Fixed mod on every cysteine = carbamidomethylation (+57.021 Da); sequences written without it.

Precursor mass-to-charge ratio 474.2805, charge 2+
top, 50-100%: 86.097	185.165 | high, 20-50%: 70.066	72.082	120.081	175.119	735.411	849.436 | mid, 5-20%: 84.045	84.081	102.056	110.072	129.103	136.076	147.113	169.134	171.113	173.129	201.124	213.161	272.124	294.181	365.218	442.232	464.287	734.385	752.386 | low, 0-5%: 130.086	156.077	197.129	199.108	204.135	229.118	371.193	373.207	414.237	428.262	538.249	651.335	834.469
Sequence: LVN[+0.9840]GVVAFK (fairly confident)
Modifications: deamidation on N3
Precursor error: -2.4 ppm
Matched intensity: 66%
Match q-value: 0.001
Protein match: L-arabinitol 4-dehydrogenase (SMACR_01577, A0A8S9A1I1)
Residues: 324-332
Assigned peaks:
- 72.082: V immonium
- 84.081: K-NH3 immonium
- 86.097: L/I immonium
- 120.081: F immonium
- 129.103: y1-H2O+
- 130.086: y1-NH3+
- 147.113: y1+
- 171.113: int(VA)
- 185.165: a2+
- 213.161: b2+
- 272.124: int(VN[+0.9840]G)
- 294.181: y2+
- 365.218: y3+
- 371.193: int(VN[+0.9840]GV)
- 464.287: y4+
- 735.411: y7+
- 834.469: y8+

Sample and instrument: Organism(s): Sordaria macrospora. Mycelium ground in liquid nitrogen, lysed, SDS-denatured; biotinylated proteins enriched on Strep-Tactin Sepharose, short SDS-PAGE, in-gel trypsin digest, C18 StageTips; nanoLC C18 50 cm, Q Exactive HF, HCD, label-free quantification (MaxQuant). The peptides result from digestion with trypsin. Recorded on Q Exactive HF. The peak lists were processed by MaxQuant, which moves fragments of known charge to their 1+ m/z.